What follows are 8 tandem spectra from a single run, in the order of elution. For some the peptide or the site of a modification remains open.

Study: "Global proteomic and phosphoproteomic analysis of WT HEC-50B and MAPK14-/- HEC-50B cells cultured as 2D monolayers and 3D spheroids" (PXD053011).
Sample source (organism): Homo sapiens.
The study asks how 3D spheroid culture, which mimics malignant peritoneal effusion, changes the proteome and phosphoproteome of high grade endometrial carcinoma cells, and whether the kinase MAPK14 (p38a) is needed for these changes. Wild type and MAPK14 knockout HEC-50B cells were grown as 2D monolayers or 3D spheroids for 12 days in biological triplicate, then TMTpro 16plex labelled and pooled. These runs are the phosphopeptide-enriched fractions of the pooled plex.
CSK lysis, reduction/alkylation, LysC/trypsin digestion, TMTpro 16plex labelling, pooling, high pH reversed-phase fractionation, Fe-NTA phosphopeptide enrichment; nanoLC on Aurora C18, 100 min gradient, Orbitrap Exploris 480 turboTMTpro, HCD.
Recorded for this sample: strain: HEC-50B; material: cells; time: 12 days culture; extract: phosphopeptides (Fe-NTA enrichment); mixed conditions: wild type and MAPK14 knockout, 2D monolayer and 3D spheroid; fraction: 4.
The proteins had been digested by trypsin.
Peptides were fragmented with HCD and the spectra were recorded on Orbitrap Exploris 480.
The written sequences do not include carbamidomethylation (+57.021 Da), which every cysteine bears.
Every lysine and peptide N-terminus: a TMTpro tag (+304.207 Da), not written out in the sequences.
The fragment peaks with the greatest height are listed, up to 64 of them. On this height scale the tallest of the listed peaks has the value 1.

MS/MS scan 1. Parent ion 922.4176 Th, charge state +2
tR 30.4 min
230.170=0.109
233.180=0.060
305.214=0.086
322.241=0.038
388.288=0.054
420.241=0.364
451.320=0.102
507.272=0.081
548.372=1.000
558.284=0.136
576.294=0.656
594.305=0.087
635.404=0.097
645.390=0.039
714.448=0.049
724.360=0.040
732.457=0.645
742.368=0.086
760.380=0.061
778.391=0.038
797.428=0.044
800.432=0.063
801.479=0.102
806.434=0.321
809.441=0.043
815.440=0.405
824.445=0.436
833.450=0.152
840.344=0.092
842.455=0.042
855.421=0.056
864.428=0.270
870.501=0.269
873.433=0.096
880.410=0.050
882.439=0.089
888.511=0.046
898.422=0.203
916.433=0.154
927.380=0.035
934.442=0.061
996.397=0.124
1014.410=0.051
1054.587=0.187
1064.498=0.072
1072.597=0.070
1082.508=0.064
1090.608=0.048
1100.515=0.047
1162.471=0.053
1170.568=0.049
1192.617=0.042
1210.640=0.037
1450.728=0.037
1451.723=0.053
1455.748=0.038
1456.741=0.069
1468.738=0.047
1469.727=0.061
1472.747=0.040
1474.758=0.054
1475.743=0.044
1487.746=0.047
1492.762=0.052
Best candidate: DSS(+79.97)PSSS(+79.97)PSPK
Chance of being right: 0.85
Alternative assignments: something else (prob. 0.15)
Peaks accounted for:
230.170=0.109 = unassigned
233.180=0.060 = unassigned
305.214=0.086 = whole tag
322.241=0.038 = unassigned
388.288=0.054 = unassigned
420.241=0.364 = b1
451.320=0.102 = y1
507.272=0.081 = b2
548.372=1.000 = y2
558.284=0.136 = unassigned
576.294=0.656 = b3-H3PO4
594.305=0.087 = unassigned
635.404=0.097 = y3
645.390=0.039 = unassigned
714.448=0.049 = y4-H2O
724.360=0.040 = unassigned
732.457=0.645 = y4
742.368=0.086 = unassigned
760.380=0.061 = b5-H3PO4
778.391=0.038 = unassigned
797.428=0.044 = unassigned
800.432=0.063 = unassigned
801.479=0.102 = y5-H3PO4
806.434=0.321 = unassigned
809.441=0.043 = unassigned
815.440=0.405 = unassigned
824.445=0.436 = unassigned
833.450=0.152 = unassigned
840.344=0.092 = b5-H2O
842.455=0.042 = unassigned
855.421=0.056 = unassigned
864.428=0.270 = unassigned
870.501=0.269 = unassigned
873.433=0.096 = precursor-H3PO4 2+
880.410=0.050 = unassigned
882.439=0.089 = unassigned
888.511=0.046 = y6-H3PO4
898.422=0.203 = unassigned
916.433=0.154 = unassigned
927.380=0.035 = b6-H2O
934.442=0.061 = unassigned
996.397=0.124 = unassigned
1014.410=0.051 = b7-H3PO4
1054.587=0.187 = unassigned
1064.498=0.072 = unassigned
1072.597=0.070 = y8-H3PO4
1082.508=0.064 = unassigned
1090.608=0.048 = unassigned
1100.515=0.047 = unassigned
1162.471=0.053 = unassigned
1170.568=0.049 = y8
1192.617=0.042 = unassigned
1210.640=0.037 = unassigned
1450.728=0.037 = unassigned
1451.723=0.053 = unassigned
1455.748=0.038 = unassigned
1456.741=0.069 = unassigned
1468.738=0.047 = unassigned
1469.727=0.061 = unassigned
1472.747=0.040 = unassigned
1474.758=0.054 = unassigned
1475.743=0.044 = unassigned
1487.746=0.047 = unassigned
1492.762=0.052 = unassigned

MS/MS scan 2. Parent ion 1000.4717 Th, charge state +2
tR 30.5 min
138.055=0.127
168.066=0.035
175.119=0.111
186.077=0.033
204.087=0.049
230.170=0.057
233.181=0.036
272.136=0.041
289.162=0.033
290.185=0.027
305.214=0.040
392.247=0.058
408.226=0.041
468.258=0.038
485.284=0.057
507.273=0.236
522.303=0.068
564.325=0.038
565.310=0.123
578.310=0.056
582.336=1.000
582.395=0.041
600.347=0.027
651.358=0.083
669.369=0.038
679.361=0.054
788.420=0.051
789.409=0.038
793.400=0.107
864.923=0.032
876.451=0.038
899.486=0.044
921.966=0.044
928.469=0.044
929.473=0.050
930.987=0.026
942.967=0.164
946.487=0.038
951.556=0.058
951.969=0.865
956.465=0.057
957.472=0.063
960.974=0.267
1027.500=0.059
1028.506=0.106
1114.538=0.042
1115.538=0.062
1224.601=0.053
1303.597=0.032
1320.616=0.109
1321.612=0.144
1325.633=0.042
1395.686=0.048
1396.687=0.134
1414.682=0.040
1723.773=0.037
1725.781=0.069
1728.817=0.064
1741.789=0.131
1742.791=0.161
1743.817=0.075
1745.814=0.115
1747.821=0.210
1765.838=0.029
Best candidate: SDATNYASHS(+79.97)PPVNR
Chance of being right: 0.90
Peaks accounted for:
138.055=0.127 = unassigned
168.066=0.035 = unassigned
175.119=0.111 = y1
186.077=0.033 = unassigned
204.087=0.049 = unassigned
230.170=0.057 = unassigned
233.181=0.036 = unassigned
272.136=0.041 = y2-NH3
289.162=0.033 = y2
290.185=0.027 = unassigned
305.214=0.040 = whole tag
392.247=0.058 = b1
408.226=0.041 = int PPVN
468.258=0.038 = y4-NH3
485.284=0.057 = y4
507.273=0.236 = b2
522.303=0.068 = unassigned
564.325=0.038 = unassigned
565.310=0.123 = y5-NH3
578.310=0.056 = b3
582.336=1.000 = y5
582.395=0.041 = unassigned
600.347=0.027 = unassigned
651.358=0.083 = y6-H3PO4
669.369=0.038 = unassigned
679.361=0.054 = b4
788.420=0.051 = y7-H3PO4
789.409=0.038 = unassigned
793.400=0.107 = b5
864.923=0.032 = unassigned
876.451=0.038 = unassigned
899.486=0.044 = unassigned
921.966=0.044 = unassigned
928.469=0.044 = a6
929.473=0.050 = a6 isotope
930.987=0.026 = unassigned
942.967=0.164 = unassigned
946.487=0.038 = y9-H3PO4
951.556=0.058 = unassigned
951.969=0.865 = unassigned
956.465=0.057 = b6
957.472=0.063 = b6 isotope
960.974=0.267 = unassigned
1027.500=0.059 = b7
1028.506=0.106 = unassigned
1114.538=0.042 = b8
1115.538=0.062 = unassigned
1224.601=0.053 = unassigned
1303.597=0.032 = unassigned
1320.616=0.109 = b10-H3PO4
1321.612=0.144 = b10-H3PO4 isotope
1325.633=0.042 = unassigned
1395.686=0.048 = y13-H3PO4
1396.687=0.134 = unassigned
1414.682=0.040 = unassigned
1723.773=0.037 = unassigned
1725.781=0.069 = unassigned
1728.817=0.064 = unassigned
1741.789=0.131 = unassigned
1742.791=0.161 = unassigned
1743.817=0.075 = unassigned
1745.814=0.115 = unassigned
1747.821=0.210 = unassigned
1765.838=0.029 = unassigned

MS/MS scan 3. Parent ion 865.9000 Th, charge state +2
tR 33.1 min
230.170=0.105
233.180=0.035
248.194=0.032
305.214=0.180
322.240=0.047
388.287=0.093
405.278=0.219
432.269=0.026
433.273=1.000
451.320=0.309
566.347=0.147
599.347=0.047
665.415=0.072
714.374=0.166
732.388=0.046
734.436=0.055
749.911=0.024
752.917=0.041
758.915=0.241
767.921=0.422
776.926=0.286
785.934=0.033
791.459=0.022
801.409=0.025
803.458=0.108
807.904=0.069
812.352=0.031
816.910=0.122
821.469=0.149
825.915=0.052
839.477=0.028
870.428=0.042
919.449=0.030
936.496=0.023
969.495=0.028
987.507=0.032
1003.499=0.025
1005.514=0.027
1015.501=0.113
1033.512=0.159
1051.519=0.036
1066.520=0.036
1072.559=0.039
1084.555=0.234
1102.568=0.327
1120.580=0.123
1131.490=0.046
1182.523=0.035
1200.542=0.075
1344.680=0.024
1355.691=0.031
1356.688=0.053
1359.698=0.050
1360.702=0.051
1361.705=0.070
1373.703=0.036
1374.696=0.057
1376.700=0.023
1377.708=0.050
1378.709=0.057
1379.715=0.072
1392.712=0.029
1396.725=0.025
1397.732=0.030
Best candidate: QPS(+79.97)DSS(+79.97)VDK
Chance of being right: 0.98
Peaks accounted for:
230.170=0.105 = unassigned
233.180=0.035 = unassigned
248.194=0.032 = unassigned
305.214=0.180 = whole tag
322.240=0.047 = unassigned
388.287=0.093 = unassigned
405.278=0.219 = a1
432.269=0.026 = unassigned
433.273=1.000 = b1
451.320=0.309 = y1
566.347=0.147 = y2
599.347=0.047 = b3-H3PO4
665.415=0.072 = y3
714.374=0.166 = b4-H3PO4
732.388=0.046 = unassigned
734.436=0.055 = y4-H3PO4
749.911=0.024 = unassigned
752.917=0.041 = unassigned
758.915=0.241 = unassigned
767.921=0.422 = unassigned
776.926=0.286 = unassigned
785.934=0.033 = unassigned
791.459=0.022 = unassigned
801.409=0.025 = b5-H3PO4
803.458=0.108 = unassigned
807.904=0.069 = unassigned
812.352=0.031 = b4
816.910=0.122 = precursor-H3PO4 2+
821.469=0.149 = y5-H3PO4
825.915=0.052 = unassigned
839.477=0.028 = unassigned
870.428=0.042 = unassigned
919.449=0.030 = y5
936.496=0.023 = y6-H3PO4
969.495=0.028 = unassigned
987.507=0.032 = unassigned
1003.499=0.025 = unassigned
1005.514=0.027 = unassigned
1015.501=0.113 = unassigned
1033.512=0.159 = unassigned
1051.519=0.036 = unassigned
1066.520=0.036 = unassigned
1072.559=0.039 = unassigned
1084.555=0.234 = unassigned
1102.568=0.327 = unassigned
1120.580=0.123 = unassigned
1131.490=0.046 = unassigned
1182.523=0.035 = unassigned
1200.542=0.075 = y8-H3PO4
1344.680=0.024 = unassigned
1355.691=0.031 = unassigned
1356.688=0.053 = unassigned
1359.698=0.050 = unassigned
1360.702=0.051 = unassigned
1361.705=0.070 = unassigned
1373.703=0.036 = unassigned
1374.696=0.057 = unassigned
1376.700=0.023 = unassigned
1377.708=0.050 = unassigned
1378.709=0.057 = unassigned
1379.715=0.072 = unassigned
1392.712=0.029 = unassigned
1396.725=0.025 = unassigned
1397.732=0.030 = unassigned

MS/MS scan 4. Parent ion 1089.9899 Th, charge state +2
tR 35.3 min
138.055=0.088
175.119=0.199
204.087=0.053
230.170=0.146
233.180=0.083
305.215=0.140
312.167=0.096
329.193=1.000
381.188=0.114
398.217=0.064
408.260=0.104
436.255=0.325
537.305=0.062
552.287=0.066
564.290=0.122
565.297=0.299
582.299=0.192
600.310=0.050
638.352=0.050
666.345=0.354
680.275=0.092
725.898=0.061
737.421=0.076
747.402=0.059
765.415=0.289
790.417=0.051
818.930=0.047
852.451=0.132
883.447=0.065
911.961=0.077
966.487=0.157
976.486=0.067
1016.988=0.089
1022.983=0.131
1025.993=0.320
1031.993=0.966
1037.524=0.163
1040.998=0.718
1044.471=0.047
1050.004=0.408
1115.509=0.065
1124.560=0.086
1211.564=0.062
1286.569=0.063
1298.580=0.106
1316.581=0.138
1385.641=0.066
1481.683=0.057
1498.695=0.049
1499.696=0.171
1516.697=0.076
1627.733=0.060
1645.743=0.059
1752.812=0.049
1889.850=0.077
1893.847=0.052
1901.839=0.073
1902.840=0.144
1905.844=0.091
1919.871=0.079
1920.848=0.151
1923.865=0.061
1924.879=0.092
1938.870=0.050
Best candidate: METVSNASSSSNPSS(+79.97)PGR
Chance of being right: 0.98
Peaks accounted for:
138.055=0.088 = unassigned
175.119=0.199 = y1
204.087=0.053 = unassigned
230.170=0.146 = unassigned
233.180=0.083 = unassigned
305.215=0.140 = whole tag
312.167=0.096 = y3-NH3
329.193=1.000 = y3
381.188=0.114 = unassigned
398.217=0.064 = y4-H3PO4
408.260=0.104 = a1
436.255=0.325 = b1
537.305=0.062 = a2
552.287=0.066 = unassigned
564.290=0.122 = unassigned
565.297=0.299 = b2
582.299=0.192 = y6-H3PO4
600.310=0.050 = unassigned
638.352=0.050 = a3
666.345=0.354 = b3
680.275=0.092 = y6
725.898=0.061 = unassigned
737.421=0.076 = a4
747.402=0.059 = b4-H2O
765.415=0.289 = b4
790.417=0.051 = unassigned
818.930=0.047 = unassigned
852.451=0.132 = b5
883.447=0.065 = unassigned
911.961=0.077 = unassigned
966.487=0.157 = b6
976.486=0.067 = unassigned
1016.988=0.089 = unassigned
1022.983=0.131 = unassigned
1025.993=0.320 = unassigned
1031.993=0.966 = unassigned
1037.524=0.163 = b7
1040.998=0.718 = precursor-H3PO4 2+
1044.471=0.047 = y11-H3PO4
1050.004=0.408 = unassigned
1115.509=0.065 = y12-H3PO4
1124.560=0.086 = b8
1211.564=0.062 = unassigned
1286.569=0.063 = unassigned
1298.580=0.106 = unassigned
1316.581=0.138 = y14-H3PO4
1385.641=0.066 = unassigned
1481.683=0.057 = b12-H2O
1498.695=0.049 = unassigned
1499.696=0.171 = b12
1516.697=0.076 = y16-H3PO4
1627.733=0.060 = unassigned
1645.743=0.059 = y17-H3PO4
1752.812=0.049 = b15-H3PO4
1889.850=0.077 = unassigned
1893.847=0.052 = unassigned
1901.839=0.073 = unassigned
1902.840=0.144 = unassigned
1905.844=0.091 = unassigned
1919.871=0.079 = unassigned
1920.848=0.151 = unassigned
1923.865=0.061 = unassigned
1924.879=0.092 = unassigned
1938.870=0.050 = unassigned

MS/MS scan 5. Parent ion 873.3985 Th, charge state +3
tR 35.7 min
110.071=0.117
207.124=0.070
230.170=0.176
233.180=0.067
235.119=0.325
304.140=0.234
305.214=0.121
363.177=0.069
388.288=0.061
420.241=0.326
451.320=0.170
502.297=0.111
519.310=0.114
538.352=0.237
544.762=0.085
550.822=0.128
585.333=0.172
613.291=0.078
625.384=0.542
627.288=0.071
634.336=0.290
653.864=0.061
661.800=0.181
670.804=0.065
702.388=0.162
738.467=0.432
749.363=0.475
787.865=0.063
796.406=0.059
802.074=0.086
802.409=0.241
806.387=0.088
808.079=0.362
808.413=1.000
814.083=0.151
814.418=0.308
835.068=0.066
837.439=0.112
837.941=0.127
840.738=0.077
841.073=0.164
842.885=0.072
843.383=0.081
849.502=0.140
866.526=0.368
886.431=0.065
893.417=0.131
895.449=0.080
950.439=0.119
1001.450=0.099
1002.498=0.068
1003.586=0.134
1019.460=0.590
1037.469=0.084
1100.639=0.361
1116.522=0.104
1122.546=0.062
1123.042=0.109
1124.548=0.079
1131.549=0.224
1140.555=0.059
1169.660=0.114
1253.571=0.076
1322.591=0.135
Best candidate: DVDDGSGS(+79.97)PHS(+79.97)PHQLSSK
Chance of being right: 0.99
Peaks accounted for:
110.071=0.117 = Imm-H
207.124=0.070 = int PH-CO
230.170=0.176 = unassigned
233.180=0.067 = unassigned
235.119=0.325 = int PH
304.140=0.234 = unassigned
305.214=0.121 = whole tag
363.177=0.069 = int PHQ
388.288=0.061 = unassigned
420.241=0.326 = b1
451.320=0.170 = y1
502.297=0.111 = y6 2+
519.310=0.114 = b2
538.352=0.237 = y2
544.762=0.085 = unassigned
550.822=0.128 = y7 2+
585.333=0.172 = y8-H3PO4 2+
613.291=0.078 = unassigned
625.384=0.542 = y3
627.288=0.071 = b10-H3PO4 2+
634.336=0.290 = b3
653.864=0.061 = y9-H3PO4 2+
661.800=0.181 = unassigned
670.804=0.065 = unassigned
702.388=0.162 = y10-H3PO4 2+
738.467=0.432 = y4
749.363=0.475 = b4
787.865=0.063 = unassigned
796.406=0.059 = unassigned
802.074=0.086 = unassigned
802.409=0.241 = unassigned
806.387=0.088 = b5
808.079=0.362 = unassigned
808.413=1.000 = unassigned
814.083=0.151 = unassigned
814.418=0.308 = unassigned
835.068=0.066 = unassigned
837.439=0.112 = unassigned
837.941=0.127 = unassigned
840.738=0.077 = precursor-H3PO4 3+
841.073=0.164 = precursor-H3PO4 3+ isotope
842.885=0.072 = unassigned
843.383=0.081 = unassigned
849.502=0.140 = y5-NH3
866.526=0.368 = y5
886.431=0.065 = y14-H3PO4 2+
893.417=0.131 = b6
895.449=0.080 = unassigned
950.439=0.119 = b7
1001.450=0.099 = y16-H3PO4 2+
1002.498=0.068 = unassigned
1003.586=0.134 = y6
1019.460=0.590 = b8-H3PO4
1037.469=0.084 = unassigned
1100.639=0.361 = y7
1116.522=0.104 = b9-H3PO4
1122.546=0.062 = unassigned
1123.042=0.109 = unassigned
1124.548=0.079 = unassigned
1131.549=0.224 = unassigned
1140.555=0.059 = unassigned
1169.660=0.114 = y8-H3PO4
1253.571=0.076 = b10-H3PO4
1322.591=0.135 = unassigned

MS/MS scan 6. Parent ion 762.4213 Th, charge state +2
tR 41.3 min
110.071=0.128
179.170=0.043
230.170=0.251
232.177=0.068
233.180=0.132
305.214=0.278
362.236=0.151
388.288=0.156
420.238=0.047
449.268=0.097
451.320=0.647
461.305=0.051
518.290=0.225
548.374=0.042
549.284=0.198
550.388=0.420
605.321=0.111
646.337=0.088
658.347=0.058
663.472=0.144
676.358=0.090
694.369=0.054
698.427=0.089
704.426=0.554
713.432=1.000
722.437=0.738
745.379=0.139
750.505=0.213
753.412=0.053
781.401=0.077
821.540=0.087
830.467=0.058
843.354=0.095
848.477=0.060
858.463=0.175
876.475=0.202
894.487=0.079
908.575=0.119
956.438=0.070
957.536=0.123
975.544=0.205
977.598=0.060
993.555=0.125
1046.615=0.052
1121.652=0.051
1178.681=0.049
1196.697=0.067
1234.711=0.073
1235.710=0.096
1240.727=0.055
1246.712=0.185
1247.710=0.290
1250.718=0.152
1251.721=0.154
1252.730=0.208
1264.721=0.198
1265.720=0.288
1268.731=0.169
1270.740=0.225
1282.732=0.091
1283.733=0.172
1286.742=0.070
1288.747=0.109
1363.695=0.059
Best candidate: GSS(+79.97)SASIVK
Chance of being right: 0.95
Peaks accounted for:
110.071=0.128 = unassigned
179.170=0.043 = unassigned
230.170=0.251 = unassigned
232.177=0.068 = unassigned
233.180=0.132 = unassigned
305.214=0.278 = whole tag
362.236=0.151 = b1
388.288=0.156 = unassigned
420.238=0.047 = unassigned
449.268=0.097 = b2
451.320=0.647 = y1
461.305=0.051 = unassigned
518.290=0.225 = b3-H3PO4
548.374=0.042 = unassigned
549.284=0.198 = unassigned
550.388=0.420 = y2
605.321=0.111 = b4-H3PO4
646.337=0.088 = unassigned
658.347=0.058 = unassigned
663.472=0.144 = y3
676.358=0.090 = b5-H3PO4
694.369=0.054 = unassigned
698.427=0.089 = unassigned
704.426=0.554 = unassigned
713.432=1.000 = precursor-H3PO4 2+
722.437=0.738 = unassigned
745.379=0.139 = unassigned
750.505=0.213 = y4
753.412=0.053 = precursor-H2O 2+
781.401=0.077 = unassigned
821.540=0.087 = y5
830.467=0.058 = unassigned
843.354=0.095 = b6-H2O
848.477=0.060 = unassigned
858.463=0.175 = unassigned
876.475=0.202 = b7-H3PO4
894.487=0.079 = unassigned
908.575=0.119 = y6
956.438=0.070 = b7-H2O
957.536=0.123 = unassigned
975.544=0.205 = b8-H3PO4
977.598=0.060 = y7-H3PO4
993.555=0.125 = unassigned
1046.615=0.052 = unassigned
1121.652=0.051 = unassigned
1178.681=0.049 = unassigned
1196.697=0.067 = unassigned
1234.711=0.073 = unassigned
1235.710=0.096 = unassigned
1240.727=0.055 = unassigned
1246.712=0.185 = unassigned
1247.710=0.290 = unassigned
1250.718=0.152 = unassigned
1251.721=0.154 = unassigned
1252.730=0.208 = unassigned
1264.721=0.198 = unassigned
1265.720=0.288 = unassigned
1268.731=0.169 = unassigned
1270.740=0.225 = unassigned
1282.732=0.091 = unassigned
1283.733=0.172 = unassigned
1286.742=0.070 = unassigned
1288.747=0.109 = unassigned
1363.695=0.059 = unassigned

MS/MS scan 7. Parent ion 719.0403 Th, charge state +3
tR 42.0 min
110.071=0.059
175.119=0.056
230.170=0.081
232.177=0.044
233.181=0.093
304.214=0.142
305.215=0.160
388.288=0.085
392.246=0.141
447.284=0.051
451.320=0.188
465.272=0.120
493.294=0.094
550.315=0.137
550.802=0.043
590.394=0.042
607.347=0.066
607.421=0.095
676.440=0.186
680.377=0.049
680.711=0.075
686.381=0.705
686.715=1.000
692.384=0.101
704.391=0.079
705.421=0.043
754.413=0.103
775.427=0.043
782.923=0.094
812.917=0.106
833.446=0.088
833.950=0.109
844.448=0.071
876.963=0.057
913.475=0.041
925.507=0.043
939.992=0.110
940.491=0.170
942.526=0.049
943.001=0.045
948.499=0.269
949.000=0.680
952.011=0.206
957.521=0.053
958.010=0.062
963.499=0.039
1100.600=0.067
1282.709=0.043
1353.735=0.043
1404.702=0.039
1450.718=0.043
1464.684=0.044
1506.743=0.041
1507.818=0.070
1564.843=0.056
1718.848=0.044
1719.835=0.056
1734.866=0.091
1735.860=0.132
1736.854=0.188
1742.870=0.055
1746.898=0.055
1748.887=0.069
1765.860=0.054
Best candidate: STGPGAS(+79.97)LGTGYDRK
Chance of being right: 0.99
Peaks accounted for:
110.071=0.059 = unassigned
175.119=0.056 = unassigned
230.170=0.081 = unassigned
232.177=0.044 = unassigned
233.181=0.093 = unassigned
304.214=0.142 = y2 2+
305.215=0.160 = whole tag
388.288=0.085 = unassigned
392.246=0.141 = b1
447.284=0.051 = unassigned
451.320=0.188 = y1
465.272=0.120 = unassigned
493.294=0.094 = b2
550.315=0.137 = b3
550.802=0.043 = y7 2+
590.394=0.042 = y2-NH3
607.347=0.066 = y8 2+
607.421=0.095 = y2
676.440=0.186 = unassigned
680.377=0.049 = unassigned
680.711=0.075 = unassigned
686.381=0.705 = precursor-H3PO4 3+
686.715=1.000 = precursor-H3PO4 3+ isotope
692.384=0.101 = unassigned
704.391=0.079 = b5
705.421=0.043 = y3-NH3
754.413=0.103 = y12-H3PO4 2+
775.427=0.043 = b6
782.923=0.094 = y13-H3PO4 2+
812.917=0.106 = unassigned
833.446=0.088 = y14-H3PO4 2+
833.950=0.109 = y14-H3PO4 2+ isotope
844.448=0.071 = b7-H3PO4
876.963=0.057 = unassigned
913.475=0.041 = unassigned
925.507=0.043 = y5-NH3
939.992=0.110 = unassigned
940.491=0.170 = unassigned
942.526=0.049 = y5
943.001=0.045 = unassigned
948.499=0.269 = unassigned
949.000=0.680 = unassigned
952.011=0.206 = unassigned
957.521=0.053 = unassigned
958.010=0.062 = unassigned
963.499=0.039 = unassigned
1100.600=0.067 = y7
1282.709=0.043 = y9-H3PO4
1353.735=0.043 = y10-H3PO4
1404.702=0.039 = unassigned
1450.718=0.043 = b13-H3PO4
1464.684=0.044 = unassigned
1506.743=0.041 = unassigned
1507.818=0.070 = y12-H3PO4
1564.843=0.056 = y13-H3PO4
1718.848=0.044 = unassigned
1719.835=0.056 = unassigned
1734.866=0.091 = unassigned
1735.860=0.132 = unassigned
1736.854=0.188 = unassigned
1742.870=0.055 = unassigned
1746.898=0.055 = unassigned
1748.887=0.069 = unassigned
1765.860=0.054 = unassigned

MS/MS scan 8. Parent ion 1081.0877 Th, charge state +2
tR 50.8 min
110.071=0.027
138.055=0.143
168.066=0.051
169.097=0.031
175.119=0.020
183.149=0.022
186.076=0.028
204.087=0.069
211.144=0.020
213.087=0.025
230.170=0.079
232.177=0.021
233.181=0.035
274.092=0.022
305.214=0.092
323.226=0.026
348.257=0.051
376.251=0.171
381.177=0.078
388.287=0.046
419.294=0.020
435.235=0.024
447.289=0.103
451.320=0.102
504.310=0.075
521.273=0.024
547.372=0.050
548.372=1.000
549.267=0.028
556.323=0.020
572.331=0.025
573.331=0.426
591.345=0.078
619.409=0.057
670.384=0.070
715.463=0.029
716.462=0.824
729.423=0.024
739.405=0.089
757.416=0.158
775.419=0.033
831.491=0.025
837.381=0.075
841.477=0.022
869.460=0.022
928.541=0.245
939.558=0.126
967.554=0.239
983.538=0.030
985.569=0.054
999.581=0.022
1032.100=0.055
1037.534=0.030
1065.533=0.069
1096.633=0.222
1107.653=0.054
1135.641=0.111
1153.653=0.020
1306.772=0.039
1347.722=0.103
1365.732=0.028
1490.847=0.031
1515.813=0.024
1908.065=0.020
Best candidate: AAGS(+79.97)PSPLPAPDPAPK
Chance of being right: 0.80
Alternative assignments: AAGSPS(+79.97)PLPAPDPAPK (prob. 0.10)
Peaks accounted for, assuming the first:
110.071=0.027 = unassigned
138.055=0.143 = unassigned
168.066=0.051 = unassigned
169.097=0.031 = int PA
175.119=0.020 = unassigned
183.149=0.022 = int PL-CO
186.076=0.028 = unassigned
204.087=0.069 = unassigned
211.144=0.020 = int PL
213.087=0.025 = int PD
230.170=0.079 = unassigned
232.177=0.021 = unassigned
233.181=0.035 = unassigned
274.092=0.022 = unassigned
305.214=0.092 = whole tag
323.226=0.026 = unassigned
348.257=0.051 = a1
376.251=0.171 = b1
381.177=0.078 = int PAPD
388.287=0.046 = unassigned
419.294=0.020 = a2
435.235=0.024 = unassigned
447.289=0.103 = b2
451.320=0.102 = y1
504.310=0.075 = b3
521.273=0.024 = unassigned
547.372=0.050 = unassigned
548.372=1.000 = y2
549.267=0.028 = int PAPDPA
556.323=0.020 = unassigned
572.331=0.025 = unassigned
573.331=0.426 = b4-H3PO4
591.345=0.078 = unassigned
619.409=0.057 = y3
670.384=0.070 = b5-H3PO4
715.463=0.029 = unassigned
716.462=0.824 = y4
729.423=0.024 = unassigned
739.405=0.089 = unassigned
757.416=0.158 = b6-H3PO4
775.419=0.033 = unassigned
831.491=0.025 = y5
837.381=0.075 = b6-H2O
841.477=0.022 = unassigned
869.460=0.022 = unassigned
928.541=0.245 = y6
939.558=0.126 = unassigned
967.554=0.239 = b8-H3PO4
983.538=0.030 = unassigned
985.569=0.054 = unassigned
999.581=0.022 = y7
1032.100=0.055 = precursor-H3PO4 2+
1037.534=0.030 = a8
1065.533=0.069 = b8
1096.633=0.222 = y8
1107.653=0.054 = unassigned
1135.641=0.111 = b10-H3PO4
1153.653=0.020 = unassigned
1306.772=0.039 = y10
1347.722=0.103 = b12-H3PO4
1365.732=0.028 = unassigned
1490.847=0.031 = y12
1515.813=0.024 = b14-H3PO4
1908.065=0.020 = unassigned